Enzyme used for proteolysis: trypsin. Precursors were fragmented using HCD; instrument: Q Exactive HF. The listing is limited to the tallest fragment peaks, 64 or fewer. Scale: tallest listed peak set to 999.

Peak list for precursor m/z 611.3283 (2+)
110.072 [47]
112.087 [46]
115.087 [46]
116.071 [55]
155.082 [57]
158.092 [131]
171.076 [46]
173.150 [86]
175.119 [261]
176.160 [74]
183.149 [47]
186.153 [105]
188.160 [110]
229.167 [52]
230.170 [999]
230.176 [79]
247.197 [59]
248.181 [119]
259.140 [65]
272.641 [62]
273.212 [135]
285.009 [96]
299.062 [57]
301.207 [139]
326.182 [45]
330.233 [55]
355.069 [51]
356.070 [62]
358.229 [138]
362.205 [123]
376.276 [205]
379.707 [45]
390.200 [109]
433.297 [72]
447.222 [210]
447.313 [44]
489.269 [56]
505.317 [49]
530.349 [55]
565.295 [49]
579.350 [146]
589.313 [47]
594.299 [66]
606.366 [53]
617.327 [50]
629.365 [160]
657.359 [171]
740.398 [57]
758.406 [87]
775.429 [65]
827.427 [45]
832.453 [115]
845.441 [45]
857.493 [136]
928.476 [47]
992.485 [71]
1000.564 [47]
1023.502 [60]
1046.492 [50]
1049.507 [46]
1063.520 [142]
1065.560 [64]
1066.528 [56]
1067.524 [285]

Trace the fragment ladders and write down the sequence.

Precursor m/z 611.3283, charge 2+, neutral mass 1220.642 Da.

y-ion ladder, read starting at the C-terminus, from H2O plus a proton (19.018):
y1 175.119: +156.101 = R
y? 565.295: +390.176 = an unresolved gap
y? 775.429: +210.134 = a mass that would fit L/I + P
y? 832.453: +57.024 = G
MH+ minus the last y ion: 389.20 = C(+57.02) with the terminal +229.16

b ions, from the N-terminus, starting at a proton (1.007):
b1 390.200: +389.193 = C(+57.02) with the terminal +229.16
b2 447.222: +57.022 = G
b4 657.359: +210.137 = a mass that would fit L/I + P
b5 758.406: +101.047 = T
b6 845.441: +87.035 = S
Taking water and the last b ion from MH+ leaves 358.20 = an unresolved gap

b 845.441 plus y 175.119 differs from the neutral mass plus two protons by 202.10 = a mass that would fit A + M, or T + T

Putting the steps together: (tmt)-C(cam)G[gap 210.137]TS[gap 202.10]R. This is not a full sequence.

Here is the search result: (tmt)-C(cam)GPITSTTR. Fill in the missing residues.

210.137 Da is PI, whose residues add up to 210.137.
202.10 Da is TT, whose residues add up to 202.095.
Its calculated mass is 1220.639 Da, and the precursor gives 1220.642.

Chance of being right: 0.99
Ion assignments: 112.087 is imm. R-NH3; 158.092 is y1-NH3; 175.119 is y1; 230.170 is cleaved tag; 259.140 is y2-NH3; 362.205 is a1; 379.707 is y7-NH3^2; 390.200 is b1; 447.222 is b2; 565.295 is y5; 629.365 is a4; 657.359 is b4; 740.398 is b5-H2O; 758.406 is b5; 775.429 is y7; 827.427 is b6-H2O; 832.453 is y8; 845.441 is b6; 928.476 is b7-H2O